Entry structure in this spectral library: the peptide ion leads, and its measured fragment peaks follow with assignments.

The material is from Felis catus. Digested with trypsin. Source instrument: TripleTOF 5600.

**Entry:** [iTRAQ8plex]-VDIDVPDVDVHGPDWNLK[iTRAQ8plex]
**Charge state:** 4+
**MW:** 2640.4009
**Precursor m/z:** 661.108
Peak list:
110.0714	99 Imm-H;
130.0647	37;
139.0865	27;
141.0933	25;
143.0986	26;
143.1074	38;
145.1006	38;
147.1093	24;
159.0909	58 Imm-W;
185.0915	39 internal PD-CO;
187.1092	40 internal DV-CO;
195.0875	31 internal HG;
201.1236	58 internal DI-CO;
201.1846	103;
203.1827	46;
205.1914	52;
213.0873	132 internal PD;
215.1016	24 internal DV;
219.1942	71;
221.1955	43;
223.2003	39;
229.1192	63 internal DI;
237.1350	29 internal VH;
270.1082	27 internal GPD;
305.2108	100 cleaved tag;
312.1495	29;
312.1629	34;
330.1310	39 internal DVD;
344.1487	43 internal DID;
376.2845	34 a1+;
404.2767	235 b1+;
404.2960	36;
407.1643	34;
409.1792	26;
427.1652	31;
427.1868	200;
451.3205	267 y1+;
498.2580	59;
519.3087	457 b2+;
520.3286	28;
526.2584	34;
564.4030	110 y2+;
632.3747	37;
632.3969	88 b3+;
635.3016	28;
635.3193	48;
663.3184	49;
678.4446	65 y3+;
720.3381	40;
746.4106	28;
747.4252	999 b4+;
846.4669	43;
846.4951	117 b5+;
864.5322	43 y4+;
932.4162	52;
1076.6018	47 y6+;
1076.6245	48;
1133.6194	94 y7+;
1133.6470	67;
1232.5464	40;
1270.6649	29;
1270.6875	75 y8+;
1270.7095	37;
1795.9291	45 y13+
$$$$
Estimated confidence: high

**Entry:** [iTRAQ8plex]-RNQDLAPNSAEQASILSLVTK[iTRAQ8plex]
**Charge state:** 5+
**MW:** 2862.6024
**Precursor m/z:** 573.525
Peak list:
110.0744	265;
130.0756	265;
136.0751	484;
143.1082	411;
145.1105	193;
149.1143	217;
153.1087	289;
159.0850	349;
159.1026	344;
163.1072	271;
173.1283	291;
175.1192	217;
201.1263	265;
201.1831	917;
203.1819	265;
205.1917	462;
212.1050	409;
219.1942	409;
221.1920	211;
240.0996	337;
258.1096	193;
269.1244	241;
281.1275	319;
299.1344	241 internal PNS;
305.2108	193 cleaved tag;
323.2209	193;
376.2471	381;
404.2797	176;
409.7353	412;
418.3196	194;
435.2516	199;
440.2799	230;
451.3026	267;
451.3229	898 y1+;
466.2726	319 b5++;
487.7843	193;
508.3135	223;
521.3181	194;
550.3033	200 b7++;
552.3445	193;
552.3625	986 y2+;
552.3843	423;
583.3264	249;
601.3708	188;
607.3248	315 b8++;
651.4332	265 y3+;
750.8726	217;
764.5172	182 y4+;
818.4193	289;
818.4247	626;
818.4474	506 b4+;
818.4666	385;
851.5471	254 y5+;
931.5530	362;
974.5488	296;
974.5864	241;
1002.5321	663;
1002.5513	920;
1002.5698	999 b6+;
1002.5807	749;
1213.6953	385;
1282.6909	458 b9-H2O+;
1300.7062	532 b9+;
1353.6890	224
$$$$
Estimated confidence: high

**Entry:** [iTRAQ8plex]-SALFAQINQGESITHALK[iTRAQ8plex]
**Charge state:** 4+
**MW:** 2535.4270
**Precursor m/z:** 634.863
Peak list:
110.0707	174 Imm-H;
132.0769	44;
139.0861	34;
141.0937	28;
143.1058	77;
145.1015	77;
149.1172	30;
175.1186	32;
191.1191	47;
197.1288	46;
200.1018	69 internal AQ;
201.1835	160;
203.1831	53;
205.1899	61;
209.1030	42 internal HA;
214.1561	27;
219.1143	44;
219.1933	126;
221.1924	27;
223.2002	30;
226.0833	49;
239.1167	60;
243.1105	84;
274.1066	31;
305.2026	59;
305.2200	38;
310.1514	58 internal THA;
362.2229	28;
374.2308	141;
384.1521	28;
392.2455	204 b1+;
417.2722	29;
418.2927	34;
435.2834	97 a2+;
445.2719	137 b2-H2O+;
451.3167	233 y1+;
463.2790	537 b2+;
464.1389	27;
464.2672	38;
464.2884	46;
548.3685	226 a3+;
554.3083	25;
564.4013	186 y2+;
575.3538	59;
576.3632	999 b3+;
662.3243	58;
663.3386	63;
695.4136	31;
695.4427	90;
723.4301	576 b4+;
724.4109	47;
772.4952	189 y4+;
794.4628	231 b5+;
794.4946	57;
811.4868	49;
811.5166	38;
873.5432	32 y5+;
873.5492	160;
922.5070	137;
922.5428	179;
1073.6609	34 y7+;
1259.7181	37 y9+;
1370.7620	30 y10-NH3+;
1501.8149	31 y11+
$$$$
Estimated confidence: high

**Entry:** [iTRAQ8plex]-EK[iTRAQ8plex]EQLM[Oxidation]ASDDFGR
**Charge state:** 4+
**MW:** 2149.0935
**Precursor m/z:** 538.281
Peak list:
110.0710	124;
130.0544	139;
136.0768	198;
143.1048	297;
145.1046	258;
149.1173	119;
158.0855	382;
160.0931	218;
162.0943	268;
163.1060	139;
172.1030	178;
175.1205	258 y1+;
201.1831	500;
203.1858	260;
205.1897	198;
215.1165	184 y2-NH3+;
219.1899	258;
219.2009	159;
221.1944	218;
223.2053	244;
232.1462	124;
235.1114	198;
305.2103	359;
305.2121	297 cleaved tag;
317.2028	198;
318.0928	139 internal SDD;
321.2044	100;
323.2266	218;
344.1727	105;
379.2096	999 y3+;
388.2975	104;
406.2598	99 a1+;
433.2696	139;
433.7912	159;
434.2512	317 b1+;
451.2792	198;
451.3269	124;
461.2985	104;
477.2074	124 y4-NH3+;
484.3058	199;
494.2274	218 y4+;
494.2549	218;
498.3151	171;
544.3502	99;
548.3498	178;
562.3192	350;
609.2637	476 y5+;
691.3928	238;
696.2842	456 y6+;
696.3172	218;
721.3740	159;
749.3351	199 y7-H2O+;
767.3137	344;
767.3495	359;
777.3169	115;
819.4545	198;
832.3891	105;
850.3752	263;
866.5356	416;
914.3712	170 y8+;
945.4583	104;
963.4480	110 y9-CH4SO+;
995.5848	339 b3+;
1123.6813	528
$$$$
Estimated confidence: high

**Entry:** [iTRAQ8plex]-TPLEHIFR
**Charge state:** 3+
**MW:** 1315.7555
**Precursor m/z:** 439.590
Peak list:
110.0713	531 Imm-H;
112.0891	71;
136.0768	82;
143.1008	82;
145.0995	56;
147.1090	82;
157.0994	56;
158.0945	103 y1-NH3+;
159.0938	56;
175.1164	290 y1+;
178.1352	52;
183.1497	216;
187.1444	62;
188.1501	82;
190.1018	77;
201.1836	170;
203.1845	133;
205.1900	77;
211.1448	63;
215.1335	52;
219.1974	125;
221.1026	109;
221.1922	82;
223.1528	281;
233.1654	98;
249.0985	324;
251.1382	52;
251.1550	175;
267.1083	332;
286.6719	78 y4++;
304.2267	97;
305.1607	77 y2-NH3+;
305.2109	371 cleaved tag;
305.2128	118;
322.1807	187;
322.1967	177;
340.1908	63;
362.1799	57 internal LEH-H2O;
362.2285	299;
362.2467	139;
362.2745	66;
363.2120	68;
378.2657	52 a1+;
380.1931	358 internal LEH;
388.2467	999;
388.2561	56;
389.2554	66;
406.2592	386 b1+;
406.2732	144;
418.2443	71 y3-NH3+;
435.2536	122;
435.2721	319 y3+;
451.3158	82;
461.3007	69;
485.2888	53;
572.3256	222 y4+;
572.3465	222;
616.3968	67 b3+;
679.3362	51;
683.3555	103 y5-H2O+;
701.3693	355 y5+;
745.4286	63 b4+;
814.4606	143 y6+;
911.5319	71
$$$$
Estimated confidence: high